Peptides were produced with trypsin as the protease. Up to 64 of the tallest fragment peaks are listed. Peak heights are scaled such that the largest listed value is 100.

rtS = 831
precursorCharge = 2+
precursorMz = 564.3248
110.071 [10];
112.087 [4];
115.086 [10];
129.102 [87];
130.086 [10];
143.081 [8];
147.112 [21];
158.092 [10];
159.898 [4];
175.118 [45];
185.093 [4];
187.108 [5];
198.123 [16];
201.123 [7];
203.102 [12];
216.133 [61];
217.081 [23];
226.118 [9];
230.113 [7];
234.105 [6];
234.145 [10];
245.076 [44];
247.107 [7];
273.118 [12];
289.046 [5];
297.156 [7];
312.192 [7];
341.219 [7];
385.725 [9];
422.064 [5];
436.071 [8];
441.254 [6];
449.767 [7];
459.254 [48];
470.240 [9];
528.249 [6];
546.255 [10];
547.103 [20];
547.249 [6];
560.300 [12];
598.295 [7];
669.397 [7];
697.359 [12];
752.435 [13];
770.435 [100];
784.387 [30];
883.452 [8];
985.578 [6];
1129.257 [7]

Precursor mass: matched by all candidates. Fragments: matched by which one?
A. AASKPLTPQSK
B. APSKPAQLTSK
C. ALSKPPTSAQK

A, AASKPLTPQSK.

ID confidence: very strong, 99%
Interpreted peaks:
| m/z | ion |
|---|---|
| 147.112 | y(1) |
| 234.145 | y(2) |
| 459.254 | y(4) |
| 560.300 | y(5) |
| 770.435 | y(7) |
| 385.725 | y(7)++ |
| 449.767 | y(8)++ |
| 985.578 | y(9) |
| 143.081 | b(2) |
| 230.113 | b(3) |
| 669.397 | b(7) |
| 129.102 | y(1)-H2O |
| 130.086 | y(1)-NH3 |
| 216.133 | y(2)-H2O |
| 441.254 | y(4)-H2O |
| 752.435 | y(7)-H2O |
| 115.086 | a(2) |
| 198.123 | int PQ-CO |
| 226.118 | int PQ |
| 312.192 | int PLT |